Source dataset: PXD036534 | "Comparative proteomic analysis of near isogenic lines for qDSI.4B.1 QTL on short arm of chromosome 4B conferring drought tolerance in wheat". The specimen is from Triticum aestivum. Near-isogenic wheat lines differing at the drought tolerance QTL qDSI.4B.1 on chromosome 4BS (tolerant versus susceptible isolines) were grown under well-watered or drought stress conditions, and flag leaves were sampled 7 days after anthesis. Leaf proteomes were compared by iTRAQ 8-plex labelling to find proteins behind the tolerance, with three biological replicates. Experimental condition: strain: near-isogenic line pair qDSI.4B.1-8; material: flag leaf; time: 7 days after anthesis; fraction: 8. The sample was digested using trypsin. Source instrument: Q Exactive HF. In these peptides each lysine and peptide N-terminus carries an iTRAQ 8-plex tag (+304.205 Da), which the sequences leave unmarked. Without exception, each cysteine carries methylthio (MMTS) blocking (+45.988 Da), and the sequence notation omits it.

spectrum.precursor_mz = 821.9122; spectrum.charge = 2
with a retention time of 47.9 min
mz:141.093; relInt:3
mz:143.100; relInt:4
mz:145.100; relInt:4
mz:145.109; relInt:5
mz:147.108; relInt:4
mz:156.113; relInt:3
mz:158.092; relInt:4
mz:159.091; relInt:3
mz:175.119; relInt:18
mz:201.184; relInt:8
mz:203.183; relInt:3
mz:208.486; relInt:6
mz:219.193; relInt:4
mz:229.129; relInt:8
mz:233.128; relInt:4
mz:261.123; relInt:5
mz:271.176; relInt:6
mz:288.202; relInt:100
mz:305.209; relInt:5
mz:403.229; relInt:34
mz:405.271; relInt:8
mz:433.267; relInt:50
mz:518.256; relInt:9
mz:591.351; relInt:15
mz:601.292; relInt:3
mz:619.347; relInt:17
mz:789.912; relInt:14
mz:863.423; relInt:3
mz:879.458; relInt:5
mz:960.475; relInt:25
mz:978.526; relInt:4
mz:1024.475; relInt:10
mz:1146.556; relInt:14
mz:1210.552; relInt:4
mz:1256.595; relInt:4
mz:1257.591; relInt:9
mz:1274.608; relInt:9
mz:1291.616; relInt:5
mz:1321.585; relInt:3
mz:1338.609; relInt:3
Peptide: QWPYVM(+15.99)N(+0.98)DLR (99%)
Modified residues: oxidation on M6 and deamidation on N7
Molecular formula: C67[13C]7H111N18[15N]O21S
Precursor mass error: -1.8 ppm
Matched intensity: 81%
Bond coverage: 8 of 9
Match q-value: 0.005
Measured neutral mass: 1641.810 Da
Order taken from the database: P3-Y4
Fragment matches: {"y1-NH3": 158.092, "immonium W": 159.091, "y1": 175.119, "int(PY-CO)": 233.128, "int(PY)": 261.123, "y2-NH3": 271.176, "y2": 288.202, "y3": 403.229, "a1": 405.271, "b1": 433.267, "y4": 518.256, "a2": 591.351, "y5-CH4SO": 601.292, "b2": 619.347, "precursor-CH4SO++": 789.912, "y7-CH4SO": 863.423, "b4": 879.458, "y8-CH4SO": 960.475, "b5": 978.526, "y8": 1024.475, "y9-CH4SO": 1146.556, "y9": 1210.552, "b8-CH4SO": 1291.616}